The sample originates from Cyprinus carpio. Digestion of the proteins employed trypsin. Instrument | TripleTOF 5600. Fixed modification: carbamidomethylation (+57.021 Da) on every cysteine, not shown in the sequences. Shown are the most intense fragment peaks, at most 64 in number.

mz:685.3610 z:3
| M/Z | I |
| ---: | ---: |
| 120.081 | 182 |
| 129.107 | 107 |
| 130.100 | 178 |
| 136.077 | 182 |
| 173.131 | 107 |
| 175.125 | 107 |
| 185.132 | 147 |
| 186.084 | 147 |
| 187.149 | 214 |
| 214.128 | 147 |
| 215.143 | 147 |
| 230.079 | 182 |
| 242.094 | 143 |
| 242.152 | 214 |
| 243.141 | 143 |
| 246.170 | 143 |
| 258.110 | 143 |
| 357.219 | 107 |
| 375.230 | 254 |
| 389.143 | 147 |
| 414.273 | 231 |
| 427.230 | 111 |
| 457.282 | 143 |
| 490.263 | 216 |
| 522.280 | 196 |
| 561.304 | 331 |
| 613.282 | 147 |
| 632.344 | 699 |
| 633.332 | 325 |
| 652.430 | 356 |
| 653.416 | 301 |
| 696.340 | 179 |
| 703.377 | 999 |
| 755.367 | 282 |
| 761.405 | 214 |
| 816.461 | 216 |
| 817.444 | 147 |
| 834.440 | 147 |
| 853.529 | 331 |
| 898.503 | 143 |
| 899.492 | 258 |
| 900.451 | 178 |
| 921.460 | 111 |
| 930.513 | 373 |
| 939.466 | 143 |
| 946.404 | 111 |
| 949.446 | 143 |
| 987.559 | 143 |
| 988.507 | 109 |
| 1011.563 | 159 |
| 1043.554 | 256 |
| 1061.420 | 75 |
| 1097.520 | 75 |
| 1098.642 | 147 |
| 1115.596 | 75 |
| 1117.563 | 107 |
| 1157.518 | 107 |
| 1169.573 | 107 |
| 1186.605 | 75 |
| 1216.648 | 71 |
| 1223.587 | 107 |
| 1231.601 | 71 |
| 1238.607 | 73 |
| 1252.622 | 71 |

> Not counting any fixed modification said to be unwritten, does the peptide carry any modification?
Nope.

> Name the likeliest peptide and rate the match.
- AAVGQVNDIAQGNLAAADLSR (98%)

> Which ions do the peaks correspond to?
y7 = 703.38; y6 = 632.34; y9 = 930.51; y5 = 561.30; b8 = 755.37; y3 = 375.23; y4 = 490.26; y8 = 816.46; b3 = 242.15; internal AAD = 258.11; b5 = 427.23; y3-H2O = 357.22; y12-NH3 = 1169.57; y11 = 1115.60; y12 = 1186.61; b13 = 1238.61

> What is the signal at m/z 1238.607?
m/z 1238.607 is identified as b13, representing the first 13 residues (AAVGQVNDIAQGN), charge 1+.

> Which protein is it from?
Ubiquinol-cytochrome c reductase core protein 2b (A0A8C2EJ31), residues 395 to 415; the same sequence is also encoded elsewhere (other genes: 26).

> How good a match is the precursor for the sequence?
The calculated m/z is 685.3590, so the error is +2.9 ppm.